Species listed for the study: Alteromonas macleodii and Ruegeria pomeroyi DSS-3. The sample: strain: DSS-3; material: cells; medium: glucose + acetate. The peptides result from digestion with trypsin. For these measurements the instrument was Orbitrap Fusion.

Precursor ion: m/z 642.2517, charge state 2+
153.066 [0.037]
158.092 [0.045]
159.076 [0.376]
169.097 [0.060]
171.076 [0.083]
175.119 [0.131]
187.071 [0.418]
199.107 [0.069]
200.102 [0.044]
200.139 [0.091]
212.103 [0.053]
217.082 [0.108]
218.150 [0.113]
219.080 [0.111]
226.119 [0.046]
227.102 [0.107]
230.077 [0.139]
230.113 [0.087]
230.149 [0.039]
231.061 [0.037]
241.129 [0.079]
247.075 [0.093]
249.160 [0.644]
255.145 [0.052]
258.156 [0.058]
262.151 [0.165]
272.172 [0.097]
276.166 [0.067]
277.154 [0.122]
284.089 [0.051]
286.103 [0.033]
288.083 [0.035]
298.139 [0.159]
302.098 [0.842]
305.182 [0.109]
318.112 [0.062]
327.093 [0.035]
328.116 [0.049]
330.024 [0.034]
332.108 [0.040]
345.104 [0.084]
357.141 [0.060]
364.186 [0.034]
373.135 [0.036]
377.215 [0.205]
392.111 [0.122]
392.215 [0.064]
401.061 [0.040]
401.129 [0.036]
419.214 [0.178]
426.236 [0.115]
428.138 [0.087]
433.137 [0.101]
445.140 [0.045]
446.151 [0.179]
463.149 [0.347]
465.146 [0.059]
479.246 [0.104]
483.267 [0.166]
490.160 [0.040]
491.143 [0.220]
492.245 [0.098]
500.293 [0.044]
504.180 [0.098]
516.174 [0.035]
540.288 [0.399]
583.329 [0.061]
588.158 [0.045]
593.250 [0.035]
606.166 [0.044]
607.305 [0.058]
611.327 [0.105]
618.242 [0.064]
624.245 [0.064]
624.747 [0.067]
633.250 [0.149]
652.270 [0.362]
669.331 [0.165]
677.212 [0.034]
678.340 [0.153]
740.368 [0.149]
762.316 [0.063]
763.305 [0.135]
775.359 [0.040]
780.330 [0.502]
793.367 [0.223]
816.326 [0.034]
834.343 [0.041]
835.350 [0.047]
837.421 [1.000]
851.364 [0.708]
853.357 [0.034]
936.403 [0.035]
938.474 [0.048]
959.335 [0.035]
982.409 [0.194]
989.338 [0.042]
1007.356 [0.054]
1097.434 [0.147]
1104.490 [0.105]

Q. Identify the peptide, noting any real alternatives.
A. {"DADMAQC[+57.0215]DTTR": 0.99}

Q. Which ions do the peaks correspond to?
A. {"302.098": "b3", "851.364": "y7", "780.330": "y6", "187.071": "b2", "159.076": "a2", "652.270": "y5", "377.215": "y3", "982.409": "y8", "633.250": "parent-H2O 2+", "1097.434": "y9", "763.305": "y6-NH3", "175.119": "y1", "433.137": "b4", "492.245": "y4", "504.180": "b5", "276.166": "y2", "762.316": "y6-H2O", "318.112": "int(ADM)", "258.156": "y2-H2O", "284.089": "b3-H2O", "158.092": "y1-NH3", "834.343": "y7-NH3"}
Further peaks fit a co-eluting peptide: GGDDTPAEGPNPR, 2+, precursor 641.78. Ions: b3 230.077, y2 272.172, b4 345.104, b5 446.151, y4 483.267, y5 540.288, y6 669.331, y7 740.368, y8 837.421, y9 938.474